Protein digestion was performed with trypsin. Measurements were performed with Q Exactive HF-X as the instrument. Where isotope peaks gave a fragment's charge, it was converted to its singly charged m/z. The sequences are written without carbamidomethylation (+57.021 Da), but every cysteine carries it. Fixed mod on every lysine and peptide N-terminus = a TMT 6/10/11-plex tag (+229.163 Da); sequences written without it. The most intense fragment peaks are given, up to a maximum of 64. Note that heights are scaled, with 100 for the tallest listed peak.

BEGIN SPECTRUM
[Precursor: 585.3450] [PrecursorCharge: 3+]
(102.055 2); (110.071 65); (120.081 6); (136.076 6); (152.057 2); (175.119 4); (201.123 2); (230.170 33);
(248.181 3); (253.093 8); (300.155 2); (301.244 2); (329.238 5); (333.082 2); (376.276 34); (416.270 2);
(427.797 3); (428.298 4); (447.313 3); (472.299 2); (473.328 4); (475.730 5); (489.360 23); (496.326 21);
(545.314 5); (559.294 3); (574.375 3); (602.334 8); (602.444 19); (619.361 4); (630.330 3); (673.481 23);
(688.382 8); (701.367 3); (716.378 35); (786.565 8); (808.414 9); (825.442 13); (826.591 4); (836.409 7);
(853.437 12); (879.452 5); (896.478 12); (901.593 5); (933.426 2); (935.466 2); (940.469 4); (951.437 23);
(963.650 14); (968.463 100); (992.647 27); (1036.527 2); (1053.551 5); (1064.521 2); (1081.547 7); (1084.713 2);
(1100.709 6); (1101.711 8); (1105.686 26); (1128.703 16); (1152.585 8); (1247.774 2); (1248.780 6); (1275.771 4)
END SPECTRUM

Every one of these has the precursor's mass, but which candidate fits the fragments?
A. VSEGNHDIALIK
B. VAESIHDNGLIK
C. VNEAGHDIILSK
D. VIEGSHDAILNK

Candidate A, VSEGNHDIALIK. b and y ions matched: 15 for A, 5 for B, 2 for C and 2 for D.

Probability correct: 99%
Annotated peaks: imm. E at 102.055 | imm. H at 110.071 | cleaved tag at 230.170 | HD internal at 253.093 | DIA internal at 300.155 | a_1 at 301.244 | b_1 at 329.238 | y_1 at 376.276 | b_2 at 416.270 | b_7-H2O^2+ at 475.730 | y_2 at 489.360 | b_3 at 545.314 | b_4 at 602.334 | y_3 at 602.444 | y_4 at 673.481 | a_5 at 688.382 | b_5 at 716.378 | y_5 at 786.565 | a_6 at 825.442 | b_6-NH3 at 836.409 | b_6 at 853.437 | y_6 at 901.593 | a_7 at 940.469 | b_7-NH3 at 951.437 | b_7 at 968.463 | a_8 at 1053.551 | b_8-NH3 at 1064.521 | b_8 at 1081.547 | b_9 at 1152.585